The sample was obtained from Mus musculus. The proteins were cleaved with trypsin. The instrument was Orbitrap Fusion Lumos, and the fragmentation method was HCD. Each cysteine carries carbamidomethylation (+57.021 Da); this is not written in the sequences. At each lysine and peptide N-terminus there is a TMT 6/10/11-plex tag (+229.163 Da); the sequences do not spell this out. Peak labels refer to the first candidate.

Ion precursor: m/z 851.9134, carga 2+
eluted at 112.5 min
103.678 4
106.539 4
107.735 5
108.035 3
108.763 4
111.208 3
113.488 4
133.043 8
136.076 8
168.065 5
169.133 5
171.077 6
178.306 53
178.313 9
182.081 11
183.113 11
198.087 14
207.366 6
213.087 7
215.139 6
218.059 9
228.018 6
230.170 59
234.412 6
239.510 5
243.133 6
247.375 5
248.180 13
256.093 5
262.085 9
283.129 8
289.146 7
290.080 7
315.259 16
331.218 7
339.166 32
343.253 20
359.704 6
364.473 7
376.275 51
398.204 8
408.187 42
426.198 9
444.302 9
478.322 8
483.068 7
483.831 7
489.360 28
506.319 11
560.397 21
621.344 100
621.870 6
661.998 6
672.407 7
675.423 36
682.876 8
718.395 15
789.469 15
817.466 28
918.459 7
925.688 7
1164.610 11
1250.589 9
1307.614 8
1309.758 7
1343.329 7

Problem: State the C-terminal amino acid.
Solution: Y = tyrosine.

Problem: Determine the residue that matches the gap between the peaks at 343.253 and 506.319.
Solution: Here the gap is 163.066, a match for tyrosine (Y) with its residue mass of 163.063.

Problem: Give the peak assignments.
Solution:
mz,ion
182.081,y1 +Y
283.129,y2 +T
343.253,b1 +I
506.319,b2 +Y
621.344,b3 +D
718.395,b4 +P
817.466,b5 +V
1250.589,b9
1307.614,b10 +G
315.259,a1
478.322,a2
789.469,a5
133.043,imm C(cam)
136.076,imm Y
230.170,intact tag

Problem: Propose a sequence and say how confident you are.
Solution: IYDPVCGTDGITY
Chance of being right: 99%

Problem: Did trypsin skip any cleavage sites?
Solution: None.

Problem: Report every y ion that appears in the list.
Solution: y1 and y2.

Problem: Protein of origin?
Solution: Serine protease inhibitor Kazal-type 1 (Spink1, P09036), residues 43 to 55.

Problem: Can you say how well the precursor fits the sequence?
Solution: Expected m/z 851.9134; deviation 0.0 ppm.